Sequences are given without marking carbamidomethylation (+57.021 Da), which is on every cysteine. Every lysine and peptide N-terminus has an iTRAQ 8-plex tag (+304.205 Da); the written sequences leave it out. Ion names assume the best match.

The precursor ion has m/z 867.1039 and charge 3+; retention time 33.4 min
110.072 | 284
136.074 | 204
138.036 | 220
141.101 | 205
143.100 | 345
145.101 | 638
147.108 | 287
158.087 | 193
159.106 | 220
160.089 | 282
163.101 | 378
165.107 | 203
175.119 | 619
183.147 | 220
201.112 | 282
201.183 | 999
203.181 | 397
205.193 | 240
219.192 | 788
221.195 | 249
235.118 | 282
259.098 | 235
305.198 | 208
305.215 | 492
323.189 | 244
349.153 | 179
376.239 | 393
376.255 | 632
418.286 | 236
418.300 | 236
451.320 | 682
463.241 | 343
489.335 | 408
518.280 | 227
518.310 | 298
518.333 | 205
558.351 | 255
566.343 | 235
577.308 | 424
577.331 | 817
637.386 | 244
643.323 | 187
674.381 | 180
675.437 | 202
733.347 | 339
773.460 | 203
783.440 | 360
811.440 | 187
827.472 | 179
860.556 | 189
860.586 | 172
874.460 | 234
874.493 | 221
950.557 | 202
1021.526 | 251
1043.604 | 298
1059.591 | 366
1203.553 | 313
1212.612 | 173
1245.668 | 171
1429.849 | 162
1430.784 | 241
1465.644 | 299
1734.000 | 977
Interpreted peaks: 110.072 imm H; 136.074 imm Y; 175.119 y1; 463.241 b6++; 577.331 b3; 643.323 y8-NH3; 674.381 b4; 733.347 b10++; 783.440 a5; 811.440 b5; 874.460 y10; 1021.526 y11; 1203.553 b8; 1465.644 b10
Candidates:
1) SANPHNYDFDLFTIGAGSGGVR (strong, 85%)
Modifications: only the fixed ones | Molecular formula: C108[13C]7H171N32[15N]O36 | Precursor error: +5.0 ppm | Intensity explained: 22% | Bond coverage: 9 of 21 | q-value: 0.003 | Measured neutral mass: 2598.290 Da

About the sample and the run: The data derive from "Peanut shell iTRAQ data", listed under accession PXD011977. This sample is of Arachis hypogaea origin. Recorded for this sample: run type: fraction series; material: shell; extract: high-pH reversed-phase peptide fraction; itraq channels: mixed treatment conditions. The peptides come from proteins digested with trypsin. Instrument for these spectra: TripleTOF 5600.